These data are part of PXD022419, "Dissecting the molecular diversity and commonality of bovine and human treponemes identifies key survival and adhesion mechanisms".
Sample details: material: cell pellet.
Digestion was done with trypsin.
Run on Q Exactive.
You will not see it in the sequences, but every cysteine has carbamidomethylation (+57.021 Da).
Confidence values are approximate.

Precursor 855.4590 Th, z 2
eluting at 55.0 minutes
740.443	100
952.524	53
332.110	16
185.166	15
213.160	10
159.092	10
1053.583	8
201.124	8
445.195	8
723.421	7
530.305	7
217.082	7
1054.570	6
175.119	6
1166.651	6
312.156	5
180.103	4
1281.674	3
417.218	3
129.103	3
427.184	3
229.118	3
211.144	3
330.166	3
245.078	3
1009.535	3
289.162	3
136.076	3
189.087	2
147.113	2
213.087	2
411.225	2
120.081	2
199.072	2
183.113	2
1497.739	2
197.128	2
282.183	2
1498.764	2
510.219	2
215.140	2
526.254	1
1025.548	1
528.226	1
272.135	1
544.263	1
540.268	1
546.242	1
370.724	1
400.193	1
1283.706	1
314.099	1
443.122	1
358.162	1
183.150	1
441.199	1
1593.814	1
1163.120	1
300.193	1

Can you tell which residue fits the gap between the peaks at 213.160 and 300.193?
The observed gap, 87.033, agrees with the residue mass of serine (S), 87.032.

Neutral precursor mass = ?
A neutral mass of 1708.903 Da follows from (m/z − 1.00728) × 2.

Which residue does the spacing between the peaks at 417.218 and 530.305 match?
The gap equals 113.087 and corresponds to leucine or isoleucine (L/I), which has a residue mass of 113.084.

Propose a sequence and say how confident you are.
VLSEDLTPDPILQNR [99%]

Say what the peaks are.
175.119 → y1
289.162 → y2
417.218 → y3
530.305 → y4
740.443 → y6
952.524 → y8
1166.651 → y10
1281.674 → y11
213.160 → b2
300.193 → b3
544.263 → b5
272.135 → y2-NH3
400.193 → y3-NH3
723.421 → y6-NH3
1593.814 → y14-NH3
282.183 → b3-H2O
411.225 → b4-H2O
526.254 → b5-H2O
185.166 → a2
183.113 → LS-H2O internal
183.150 → PI-CO internal
189.087 → SE-CO internal
197.128 → LT-H2O internal
199.072 → SE-H2O internal
201.124 → LS internal
211.144 → PI internal
213.087 → PD internal
215.140 → LT internal
217.082 → SE internal
229.118 → DL internal
245.078 → ED internal
312.156 → LSE-H2O internal
314.099 → SED-H2O internal
330.166 → LSE internal
332.110 → SED internal
358.162 → EDL internal
445.195 → LSED internal

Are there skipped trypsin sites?
None.

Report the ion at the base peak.
The signal at m/z 740.443 is annotated y6: the last 6 residues (PILQNR), charge 1+.

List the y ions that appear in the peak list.
y1, y2, y3, y4, y6, y8, y10 and y11.